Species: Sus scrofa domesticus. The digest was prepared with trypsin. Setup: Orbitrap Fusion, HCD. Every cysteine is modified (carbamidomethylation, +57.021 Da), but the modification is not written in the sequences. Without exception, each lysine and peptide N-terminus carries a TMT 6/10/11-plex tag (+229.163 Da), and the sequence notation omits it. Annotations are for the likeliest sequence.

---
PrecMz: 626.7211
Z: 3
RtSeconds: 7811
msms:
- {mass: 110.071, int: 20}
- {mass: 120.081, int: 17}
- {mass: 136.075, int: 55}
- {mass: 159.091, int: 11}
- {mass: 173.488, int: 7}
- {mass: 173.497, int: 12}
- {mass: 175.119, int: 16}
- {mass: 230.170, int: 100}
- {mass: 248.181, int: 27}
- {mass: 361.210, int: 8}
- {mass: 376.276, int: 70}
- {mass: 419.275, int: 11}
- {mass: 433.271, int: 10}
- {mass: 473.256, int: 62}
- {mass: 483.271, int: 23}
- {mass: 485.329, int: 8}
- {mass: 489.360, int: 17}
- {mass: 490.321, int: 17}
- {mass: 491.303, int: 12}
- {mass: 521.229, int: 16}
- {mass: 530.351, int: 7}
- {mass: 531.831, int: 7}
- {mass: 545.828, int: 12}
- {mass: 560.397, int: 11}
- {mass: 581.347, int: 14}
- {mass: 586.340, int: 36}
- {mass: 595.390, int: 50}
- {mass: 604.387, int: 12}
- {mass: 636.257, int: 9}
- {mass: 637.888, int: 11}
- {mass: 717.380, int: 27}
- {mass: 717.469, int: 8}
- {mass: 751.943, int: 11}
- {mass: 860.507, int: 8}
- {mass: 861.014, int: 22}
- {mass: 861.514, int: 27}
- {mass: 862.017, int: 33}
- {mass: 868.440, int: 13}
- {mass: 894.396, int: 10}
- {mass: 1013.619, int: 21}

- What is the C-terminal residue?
  Lysine, symbol K.

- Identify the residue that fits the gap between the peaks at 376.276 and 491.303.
  Gap: 115.027 | Match: aspartate (D) | Residue mass: 115.027

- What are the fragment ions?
  y1 (376.276); y2 (491.303); y3 (604.387); y4 (717.469); y7 (1013.619); b1 (361.210); b3 2+ (433.271); b5 2+ (545.828); b6 2+ (581.347); b7 2+ (637.888); b9 2+ (751.943); imm F (120.081); whole tag (230.170)

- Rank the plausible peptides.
  MFKPQALLDK (very high)

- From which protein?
  FERM domain containing kindlin 2 (FERMT2, A0A8D0MDH7), residues 336 to 345; it is shared, with other genes numbering 2.

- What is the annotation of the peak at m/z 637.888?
  What appears at m/z 637.888 is b7 2+, namely the first 7 residues (MFKPQAL), charge 2+.

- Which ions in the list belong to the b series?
  b1, b3, b5, b6, b7 and b9.

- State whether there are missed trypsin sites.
  It has none.